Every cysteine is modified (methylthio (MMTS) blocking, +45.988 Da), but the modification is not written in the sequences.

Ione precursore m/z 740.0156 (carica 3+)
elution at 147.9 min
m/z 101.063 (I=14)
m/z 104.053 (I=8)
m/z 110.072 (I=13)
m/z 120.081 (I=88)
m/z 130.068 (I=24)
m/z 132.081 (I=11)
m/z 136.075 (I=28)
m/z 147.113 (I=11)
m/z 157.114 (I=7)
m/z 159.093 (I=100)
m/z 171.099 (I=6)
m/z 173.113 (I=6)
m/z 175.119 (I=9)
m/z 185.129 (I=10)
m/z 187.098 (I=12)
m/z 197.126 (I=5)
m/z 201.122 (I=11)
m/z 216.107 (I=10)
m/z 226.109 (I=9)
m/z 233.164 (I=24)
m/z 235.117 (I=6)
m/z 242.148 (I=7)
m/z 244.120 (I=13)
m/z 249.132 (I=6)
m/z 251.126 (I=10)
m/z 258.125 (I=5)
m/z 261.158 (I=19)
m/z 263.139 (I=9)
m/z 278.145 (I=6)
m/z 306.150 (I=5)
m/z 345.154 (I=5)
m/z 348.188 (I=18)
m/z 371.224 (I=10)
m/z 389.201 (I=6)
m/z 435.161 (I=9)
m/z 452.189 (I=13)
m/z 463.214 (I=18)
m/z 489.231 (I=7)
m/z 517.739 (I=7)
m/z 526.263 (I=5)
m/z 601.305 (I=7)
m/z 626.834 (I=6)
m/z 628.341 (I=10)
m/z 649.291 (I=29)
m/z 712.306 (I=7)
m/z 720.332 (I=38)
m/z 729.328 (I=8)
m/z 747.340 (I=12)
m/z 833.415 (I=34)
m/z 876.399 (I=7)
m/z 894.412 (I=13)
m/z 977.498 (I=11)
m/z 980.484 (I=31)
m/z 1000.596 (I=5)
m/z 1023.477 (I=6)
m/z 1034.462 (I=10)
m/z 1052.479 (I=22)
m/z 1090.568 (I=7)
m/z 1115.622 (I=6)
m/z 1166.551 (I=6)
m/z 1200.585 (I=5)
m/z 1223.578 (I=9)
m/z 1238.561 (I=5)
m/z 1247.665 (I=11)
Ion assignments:
y1 +K: 147.113
y2 +N: 261.158
y3 +S: 348.188
y4 +D: 463.214
y5 +W: 649.291
y6 +A: 720.332
y7 +L: 833.415
y8 +F: 980.484
y9 +W: 1166.551
y10 +G: 1223.578
b4: 452.189
b7 +PPT: 747.340
b8 +F: 894.412
b10 +TG: 1052.479
b11 +W: 1238.561
b4-17: 435.161
b7-18: 729.328
b8-18: 876.399
b9-18^2: 489.231
b10-18: 1034.462
b10-18^2: 517.739
internal-LA: 185.129
internal-AW: 258.125
internal-TGW: 345.154
imm(H): 110.072
imm(F): 120.081
imm(W): 159.093
Top hit: QGHEPPTFTGWFLAWDSNK
Estimated confidence: almost certain
Error: -1.3 ppm | Matched intensity: 61% | Cleavages seen: 13 of 18 | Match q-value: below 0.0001 | Organism: Gallus gallus | Measured neutral mass: 2217.025 Da | Residues whose order the peaks leave open: Q1-E4, P5-T7

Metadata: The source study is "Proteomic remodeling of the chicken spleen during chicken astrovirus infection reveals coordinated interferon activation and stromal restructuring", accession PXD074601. The sample originates from Gallus gallus. The sample: strain: specific-pathogen-free White Leghorn; material: spleen; time: 4 days post-infection. Digestion of the proteins employed trypsin. Measured on Q Exactive.